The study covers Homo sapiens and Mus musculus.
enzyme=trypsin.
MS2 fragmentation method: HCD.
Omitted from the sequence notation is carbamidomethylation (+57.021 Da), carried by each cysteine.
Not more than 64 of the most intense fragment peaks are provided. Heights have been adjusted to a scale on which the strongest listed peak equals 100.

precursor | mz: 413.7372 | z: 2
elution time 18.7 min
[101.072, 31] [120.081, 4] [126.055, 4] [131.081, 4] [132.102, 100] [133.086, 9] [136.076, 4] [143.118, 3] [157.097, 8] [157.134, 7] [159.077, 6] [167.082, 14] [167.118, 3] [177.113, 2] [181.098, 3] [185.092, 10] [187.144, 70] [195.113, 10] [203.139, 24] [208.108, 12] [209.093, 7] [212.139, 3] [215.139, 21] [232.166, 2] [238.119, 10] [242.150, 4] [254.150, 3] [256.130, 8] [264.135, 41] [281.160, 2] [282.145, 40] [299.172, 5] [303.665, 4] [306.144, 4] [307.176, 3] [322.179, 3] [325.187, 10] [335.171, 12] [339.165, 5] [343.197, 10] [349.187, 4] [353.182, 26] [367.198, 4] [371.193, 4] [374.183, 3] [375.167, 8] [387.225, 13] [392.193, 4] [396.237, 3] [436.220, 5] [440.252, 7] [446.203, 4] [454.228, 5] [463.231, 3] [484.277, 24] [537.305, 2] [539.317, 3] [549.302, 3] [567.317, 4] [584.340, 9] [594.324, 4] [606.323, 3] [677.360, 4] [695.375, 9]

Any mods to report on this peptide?
No, there is none to report.

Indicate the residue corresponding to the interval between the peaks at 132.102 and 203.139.
gap=71.037; residue=alanine (A); residue mass=71.037

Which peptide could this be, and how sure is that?
TLQPPSAL - very strong, 98%

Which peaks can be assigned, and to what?
y1 = 132.102 | a2 = 187.144 | PPS-H2O internal = 264.135 | PPS internal = 282.145 | imm. Q = 101.072 | PPSA internal = 353.182 | y2 = 203.139 | y5 = 484.277 | b2 = 215.139 | PS-H2O internal = 167.082 | y4 = 387.225 | b3-H2O = 325.187 | PP internal = 195.113 | PS internal = 185.092 | b3 = 343.197 | PSA-H2O internal = 238.119 | b7 = 695.375 | PS-CO internal = 157.097 | PSA internal = 256.130 | b4 = 440.252 | SA internal = 159.077 | LQ internal = 242.150 | SA-CO internal = 131.081 | b7-H2O = 677.360 | y6-H2O = 594.324 | PP-CO internal = 167.118 | b6-H2O = 606.323 | b5 = 537.305

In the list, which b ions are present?
b2, b3, b4, b5 and b7.

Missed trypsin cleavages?
It has none.